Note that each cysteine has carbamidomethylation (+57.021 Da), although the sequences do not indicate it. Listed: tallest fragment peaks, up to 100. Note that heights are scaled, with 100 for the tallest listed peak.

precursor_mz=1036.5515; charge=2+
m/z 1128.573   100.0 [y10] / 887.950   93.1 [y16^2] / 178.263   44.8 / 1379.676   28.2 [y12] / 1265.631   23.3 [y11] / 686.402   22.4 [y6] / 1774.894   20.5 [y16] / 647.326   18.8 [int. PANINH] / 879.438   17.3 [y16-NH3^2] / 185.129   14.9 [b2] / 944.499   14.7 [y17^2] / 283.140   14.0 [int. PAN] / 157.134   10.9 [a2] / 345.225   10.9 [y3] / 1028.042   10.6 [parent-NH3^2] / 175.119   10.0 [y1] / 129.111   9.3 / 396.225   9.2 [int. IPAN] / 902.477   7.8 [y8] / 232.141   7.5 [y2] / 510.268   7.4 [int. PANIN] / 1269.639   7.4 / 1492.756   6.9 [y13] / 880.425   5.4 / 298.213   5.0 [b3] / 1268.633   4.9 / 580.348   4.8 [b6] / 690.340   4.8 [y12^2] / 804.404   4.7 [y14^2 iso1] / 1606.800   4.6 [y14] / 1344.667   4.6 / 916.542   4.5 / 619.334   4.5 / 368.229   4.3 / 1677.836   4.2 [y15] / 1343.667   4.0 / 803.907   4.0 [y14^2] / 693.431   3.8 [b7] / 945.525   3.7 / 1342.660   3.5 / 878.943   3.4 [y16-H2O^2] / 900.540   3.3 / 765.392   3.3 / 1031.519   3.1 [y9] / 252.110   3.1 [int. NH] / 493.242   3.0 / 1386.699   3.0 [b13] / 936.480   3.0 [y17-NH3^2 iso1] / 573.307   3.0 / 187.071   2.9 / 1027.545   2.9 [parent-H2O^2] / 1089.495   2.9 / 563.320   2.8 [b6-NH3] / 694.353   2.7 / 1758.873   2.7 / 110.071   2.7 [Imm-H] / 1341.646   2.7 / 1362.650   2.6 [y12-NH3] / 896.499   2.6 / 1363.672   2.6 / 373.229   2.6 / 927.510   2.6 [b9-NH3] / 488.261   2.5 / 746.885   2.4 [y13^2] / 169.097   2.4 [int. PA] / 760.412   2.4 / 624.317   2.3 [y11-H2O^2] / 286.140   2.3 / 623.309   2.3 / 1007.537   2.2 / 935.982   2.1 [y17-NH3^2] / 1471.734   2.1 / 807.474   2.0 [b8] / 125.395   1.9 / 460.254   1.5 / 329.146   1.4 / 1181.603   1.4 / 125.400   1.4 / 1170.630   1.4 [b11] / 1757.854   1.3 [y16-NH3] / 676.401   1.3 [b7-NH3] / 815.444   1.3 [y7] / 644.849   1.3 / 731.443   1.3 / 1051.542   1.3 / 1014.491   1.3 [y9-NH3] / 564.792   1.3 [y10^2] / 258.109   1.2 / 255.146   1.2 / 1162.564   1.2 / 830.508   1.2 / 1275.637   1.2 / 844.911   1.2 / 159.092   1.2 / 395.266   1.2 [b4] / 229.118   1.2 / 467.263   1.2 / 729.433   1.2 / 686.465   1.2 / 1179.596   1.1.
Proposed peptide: AIIPANINHPESEPMIIGR (0.99)
Elemental formula: C91H150N26O27S
Theoretical neutral mass: 2071.0884 Da
Precursor mass error: +0.0 ppm
Matched intensity: 75%
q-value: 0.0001
Protein: Phosphomethylpyrimidine synthase (thiC, Q2K206)
Order not shown by the fragments: A1-I2, P14-I16

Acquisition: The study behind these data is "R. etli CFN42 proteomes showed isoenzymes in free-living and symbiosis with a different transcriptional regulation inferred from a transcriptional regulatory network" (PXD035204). The sample under study is from Rhizobium etli CFN 42. Sample details: strain: CFN42; material: free-living cells; setting: free-living culture; time: 6 h growth; medium: minimal medium with ammonium chloride and succinate. Proteolysis: trypsin. Spectra from LTQ, fragmentation method HCD.